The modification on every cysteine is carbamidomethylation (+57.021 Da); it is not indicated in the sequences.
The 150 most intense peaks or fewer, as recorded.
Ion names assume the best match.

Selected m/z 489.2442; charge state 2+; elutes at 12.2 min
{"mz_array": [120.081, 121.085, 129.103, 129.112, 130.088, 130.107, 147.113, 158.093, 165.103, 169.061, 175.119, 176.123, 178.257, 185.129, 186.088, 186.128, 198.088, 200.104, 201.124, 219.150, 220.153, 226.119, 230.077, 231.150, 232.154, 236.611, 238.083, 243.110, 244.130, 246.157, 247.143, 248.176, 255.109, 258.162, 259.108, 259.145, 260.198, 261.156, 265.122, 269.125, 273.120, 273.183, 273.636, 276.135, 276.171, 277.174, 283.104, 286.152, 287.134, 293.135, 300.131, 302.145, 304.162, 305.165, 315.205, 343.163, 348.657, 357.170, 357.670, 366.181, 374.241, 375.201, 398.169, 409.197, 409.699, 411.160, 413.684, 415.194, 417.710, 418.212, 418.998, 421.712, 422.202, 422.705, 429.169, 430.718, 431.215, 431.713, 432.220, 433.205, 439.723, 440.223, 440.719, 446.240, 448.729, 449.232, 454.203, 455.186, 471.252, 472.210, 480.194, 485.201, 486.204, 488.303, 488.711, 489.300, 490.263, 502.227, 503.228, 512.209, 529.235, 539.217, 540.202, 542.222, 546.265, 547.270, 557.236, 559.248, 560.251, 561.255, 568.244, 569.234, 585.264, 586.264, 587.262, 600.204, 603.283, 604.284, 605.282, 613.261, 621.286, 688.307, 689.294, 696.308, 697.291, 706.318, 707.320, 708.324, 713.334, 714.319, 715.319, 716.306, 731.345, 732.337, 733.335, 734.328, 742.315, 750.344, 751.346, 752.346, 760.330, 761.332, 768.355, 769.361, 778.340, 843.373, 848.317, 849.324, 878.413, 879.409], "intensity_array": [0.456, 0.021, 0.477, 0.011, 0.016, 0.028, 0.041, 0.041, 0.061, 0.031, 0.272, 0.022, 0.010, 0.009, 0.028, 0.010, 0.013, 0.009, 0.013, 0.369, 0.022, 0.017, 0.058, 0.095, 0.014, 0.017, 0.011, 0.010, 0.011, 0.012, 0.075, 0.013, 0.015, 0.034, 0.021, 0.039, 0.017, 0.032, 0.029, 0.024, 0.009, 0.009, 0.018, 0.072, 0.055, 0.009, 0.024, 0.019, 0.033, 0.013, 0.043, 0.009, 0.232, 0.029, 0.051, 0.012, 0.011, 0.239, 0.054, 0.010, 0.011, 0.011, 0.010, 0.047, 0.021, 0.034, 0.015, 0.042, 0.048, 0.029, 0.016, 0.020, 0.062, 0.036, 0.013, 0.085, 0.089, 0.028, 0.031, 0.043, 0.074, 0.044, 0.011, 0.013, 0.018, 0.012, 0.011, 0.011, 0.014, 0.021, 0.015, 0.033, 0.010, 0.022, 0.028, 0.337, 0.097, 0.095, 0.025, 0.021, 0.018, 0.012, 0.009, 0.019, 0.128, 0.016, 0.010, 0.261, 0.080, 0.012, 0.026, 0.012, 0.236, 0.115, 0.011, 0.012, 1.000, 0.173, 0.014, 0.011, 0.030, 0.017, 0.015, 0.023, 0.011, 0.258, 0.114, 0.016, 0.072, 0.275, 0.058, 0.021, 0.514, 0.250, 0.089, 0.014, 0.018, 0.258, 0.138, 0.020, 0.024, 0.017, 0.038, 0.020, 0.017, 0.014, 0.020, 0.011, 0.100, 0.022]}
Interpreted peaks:
y1	175.119
y2	304.162
y5++	273.636
y6	603.283
y6++	302.145
y7	731.345
y7++	366.181
y8	878.413
b2	247.143
b3	375.201
b6	546.265
y1-NH3	158.093
y2-H2O	286.152
y2-NH3	287.134
y4-NH3	472.210
y4-NH3++	236.611
y5-NH3++	265.122
y7-H2O	713.334
y7-NH3	714.319
y7-H2O++	357.170
b4-NH3	415.194
b6-NH3	529.235
a2	219.150
int(QG)	186.088
int(QGG)	243.110
int(FQ)	276.135
int(QGGG)	300.131
Imm-F	120.081
Imm-R	129.112
Imm-F isotope	121.085
y1 isotope	176.123
a2 isotope	220.153
y2 isotope	305.165
y7-H2O++ isotope	357.670
b6 isotope	547.270
y6 isotope	604.284
y7-NH3 isotope	715.319
y8 isotope	879.409
Match: VFQGGGQER
Est. probability: 0.99
Runners-up: none found
Modifications: none
Molecular formula: C41H64N14O14
Calculated monoisotopic mass: 976.4726 Da
Mass error: +1.2 ppm
Share of listed intensity explained: 47%
Observed mass: 976.474 Da
Stretches of unproven order: none

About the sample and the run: The sample was taken from Moorella thermoacetica ATCC 39073. Proteins extracted with 1% SDS and 8 M urea, sonicated, trypsin digested, C18 spin column cleanup; EASY-nano-LC 1200 coupled to Orbitrap Fusion Lumos, DDA, label-free. Recorded for this sample: strain: ATCC 39073. enzyme=trypsin. Setup: Orbitrap Fusion Lumos, HCD.